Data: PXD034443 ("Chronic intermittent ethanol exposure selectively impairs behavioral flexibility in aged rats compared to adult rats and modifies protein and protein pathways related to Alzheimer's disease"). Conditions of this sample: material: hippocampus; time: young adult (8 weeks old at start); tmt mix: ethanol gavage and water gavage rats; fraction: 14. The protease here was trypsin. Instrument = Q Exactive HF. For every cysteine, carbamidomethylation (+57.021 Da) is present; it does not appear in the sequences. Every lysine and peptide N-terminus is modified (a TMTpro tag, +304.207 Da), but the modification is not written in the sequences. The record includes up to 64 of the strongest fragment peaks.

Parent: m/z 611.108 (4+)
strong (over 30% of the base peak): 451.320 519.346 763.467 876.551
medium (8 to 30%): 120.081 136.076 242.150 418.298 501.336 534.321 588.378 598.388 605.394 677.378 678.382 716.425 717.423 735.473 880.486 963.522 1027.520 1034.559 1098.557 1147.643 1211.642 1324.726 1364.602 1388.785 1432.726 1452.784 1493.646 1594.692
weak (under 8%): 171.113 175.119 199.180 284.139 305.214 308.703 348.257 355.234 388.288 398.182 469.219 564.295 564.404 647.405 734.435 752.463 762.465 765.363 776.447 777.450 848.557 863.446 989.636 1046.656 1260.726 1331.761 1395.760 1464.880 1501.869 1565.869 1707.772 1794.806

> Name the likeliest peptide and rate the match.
{"LTPFILGALIAM[Oxidation]YEHK": "99%"}

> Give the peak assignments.
- y1 +K, 451.320
- y2 +H, 588.378
- y3 +E, 717.423
- y4 +Y, 880.486
- y5 +M[Oxidation], 1027.520
- y6 +A, 1098.557
- y7 +I, 1211.642
- y8 +L, 1324.726
- y9 +A, 1395.760
- y10 +G, 1452.784
- y11 +L, 1565.869
- b1 +L, 418.298
- b2 +T, 519.346
- b4 +PF, 763.467
- b5 +I, 876.551
- b6 +L, 989.636
- b7 +G, 1046.656
- y5-64, 963.522
- y6-64, 1034.559
- y7-64, 1147.643
- y8-64, 1260.726
- y9-64, 1331.761
- y10-64, 1388.785
- y11-64, 1501.869
- b2-18, 501.336
- b3-18, 598.388
- a4, 735.473
- a5, 848.557
- internal-LG, 171.113
- internal-LGA, 242.150
- internal-ILGA, 355.234
- immonium F, 120.081
- immonium Y, 136.076
- tag ion, 305.214

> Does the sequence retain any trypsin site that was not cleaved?
Missed sites: 0.